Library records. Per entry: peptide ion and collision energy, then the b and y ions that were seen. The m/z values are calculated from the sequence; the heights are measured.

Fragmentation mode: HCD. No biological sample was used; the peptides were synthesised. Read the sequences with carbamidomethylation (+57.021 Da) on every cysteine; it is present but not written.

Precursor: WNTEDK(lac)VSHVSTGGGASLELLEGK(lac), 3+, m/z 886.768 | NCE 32
110.071 90 y1^2
276.155 27 y2
301.130 100 b2
402.177 40 b3
405.198 3 y3
437.250 8 y7^2
480.766 14 y8^2
516.285 91 y9^2
585.265 10 b9^2
631.366 5 y5
646.247 12 b5
678.315 3 b11^2
745.391 10 y15^2
760.409 54 y6
813.920 14 y16^2
849.890 3 b16^2
873.493 38 y7
906.971 10 y18^2
949.948 7 b18^2
960.525 31 y8
1007.029 35 y19^2
1031.562 23 y9
1064.542 42 y20^2
1088.583 17 y10
1127.553 4 b21^2
1129.063 27 y21^2
1145.605 45 y11
1169.522 7 b9
1179.587 71 y22^2
1202.626 58 y12
1236.609 25 y23^2
1268.591 4 b10
1303.674 22 y13
1390.706 69 y14
1489.774 2 y15
1513.692 2 b13
1570.713 6 b14
1626.833 13 y16
1698.772 5 b16
1713.865 8 y17

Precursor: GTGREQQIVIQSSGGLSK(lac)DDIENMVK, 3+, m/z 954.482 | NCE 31
147.113 60 y1
216.098 23 b3
246.181 33 y2
372.199 23 b4
377.222 25 y3
435.725 17 b8^2
485.259 52 b9^2
491.265 28 y4
501.242 30 b5
605.831 10 b11^2
620.307 45 y5
625.800 7 y10^2
629.300 1 b6
649.347 5 b12^2
682.342 6 y11^2
721.373 4 b14^2
733.391 22 y6
757.359 24 b7
806.426 21 b16^2
826.396 21 y15^2
848.418 36 y7
870.443 47 b8
890.425 11 y16^2
946.967 12 y17^2
963.445 59 y8
969.511 100 b9
996.501 5 y18^2
1082.595 43 b10
1163.561 20 y9
1210.654 28 b11
1243.112 7 b23^2
1250.593 48 y10
1297.686 7 b12
1363.677 11 y11
1384.718 5 b13
1420.699 12 y12
1477.720 16 y13
1564.752 5 y14
1611.845 8 b16
1651.784 1 y15
1698.877 2 b17
1779.843 4 y16
1892.927 5 y17

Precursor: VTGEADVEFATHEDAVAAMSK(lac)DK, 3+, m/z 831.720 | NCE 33
147.113 44 y1
201.123 79 b2
258.145 28 b3
262.140 34 y2
376.186 12 y6^2
387.187 21 b4
462.256 32 y3
549.288 79 y4
680.328 49 y5
687.322 25 y12^2
737.846 23 y13^2
751.365 60 y6
822.403 77 y7
846.898 22 y15^2
911.420 40 y16^2
921.471 17 y8
960.954 37 y17^2
992.508 30 y9
1018.467 34 y18^2
1019.468 40 b10
1053.986 46 y19^2
1107.535 46 y10
1147.018 100 y21^2
1197.542 15 y22^2
1236.578 58 y11
1373.637 56 y12
1474.684 41 y13
1545.721 33 y14
1692.790 20 y15

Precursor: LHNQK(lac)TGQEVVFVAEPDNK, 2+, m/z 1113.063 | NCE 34
251.150 48 b2
261.156 50 y2
473.235 100 y4
693.368 23 b5

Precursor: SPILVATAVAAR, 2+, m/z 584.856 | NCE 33
175.119 21 y1
185.092 30 b2
246.156 11 y2
298.176 55 b3
317.193 3 y3
411.260 29 b4
416.262 8 y4
487.299 11 y5
510.329 7 b5
541.340 2 y11^2
581.366 3 b6
588.346 30 y6
659.383 90 y7
758.452 100 y8
871.536 79 y9
984.620 22 y10

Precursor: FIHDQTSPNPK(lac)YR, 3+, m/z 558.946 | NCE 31
175.119 69 y1
261.160 2 b2
318.179 39 y4^2
321.156 1 b5^2
338.182 13 y2
371.680 1 b6^2
398.219 11 b3
423.727 23 y6^2
467.243 3 y7^2
513.246 7 b4
517.767 1 y8^2
538.298 13 y3
635.351 100 y4
641.304 7 b5
669.328 1 b11^2
707.839 2 y11^2
742.352 11 b6
749.394 15 y5
764.381 1 y12^2
829.384 18 b7
846.447 31 y6
926.437 1 b8
933.479 1 y7
1040.480 4 b9
1337.648 1 b11

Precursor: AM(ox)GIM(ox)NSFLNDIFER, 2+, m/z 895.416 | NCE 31
175.119 99 y1
219.080 13 b2
276.101 8 b3
304.162 35 y2
389.185 6 b4
451.230 83 y3
527.272 2 y8^2
564.314 72 y4
679.341 29 y5
793.384 100 y6
1140.568 2 y9
1226.518 1 b11

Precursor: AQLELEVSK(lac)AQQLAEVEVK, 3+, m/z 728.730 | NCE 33
147.113 36 y1
200.103 100 b2
246.181 20 y2
313.187 30 b3
375.224 20 y3
442.230 22 b4
458.261 10 y8^2
474.292 22 y4
555.314 11 b5
603.335 20 y5
674.372 65 y6
684.356 26 b6
783.425 19 b7
787.456 47 y7
915.515 39 y8
1043.573 32 y9
1114.610 36 y10
1314.726 10 y11
1401.758 18 y12

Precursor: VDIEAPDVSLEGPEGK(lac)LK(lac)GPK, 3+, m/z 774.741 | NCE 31
147.113 69 y1
244.166 63 y2
301.187 82 y3
328.187 3 b3
436.266 10 y7^2
457.229 33 b4
501.303 48 y4
528.266 44 b5
549.314 94 y9^2
577.824 62 y10^2
614.387 69 y5
625.319 1 b6
698.888 8 y12^2
740.346 10 b7
814.503 25 y6
839.415 22 b8
871.525 32 y7
897.978 13 y16^2
926.447 6 b9
1011.518 4 b18^2
1039.531 1 b10
1088.555 1 b20^2
1097.620 75 y9
1154.642 100 y10
1225.595 2 b12
1283.684 60 y11
1322.647 12 b13
1396.768 3 y12

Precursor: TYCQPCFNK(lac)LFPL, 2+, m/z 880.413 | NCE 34
229.155 100 y2
265.118 5 b2
376.223 8 y3
1071.402 1 b8

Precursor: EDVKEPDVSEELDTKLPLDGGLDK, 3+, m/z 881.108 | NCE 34
147.113 15 y1
245.077 38 b2
262.140 16 y2
344.145 9 b3
375.224 4 y3
407.719 4 y8^2
432.245 4 y4
472.240 5 b4
489.267 39 y5
601.283 26 b5
604.294 13 y6
629.278 7 b11^2
813.362 5 b7
814.430 100 y8
865.446 8 y16^2
912.431 7 b8
927.515 48 y9
972.494 6 y18^2
999.463 5 b9
1021.020 29 y19^2
1055.609 8 y10
1077.028 11 b19^2
1085.542 9 y20^2
1149.589 4 y21^2
1156.657 13 y11
1257.548 5 b11
1271.684 17 y12
1370.632 4 b12
1384.768 5 y13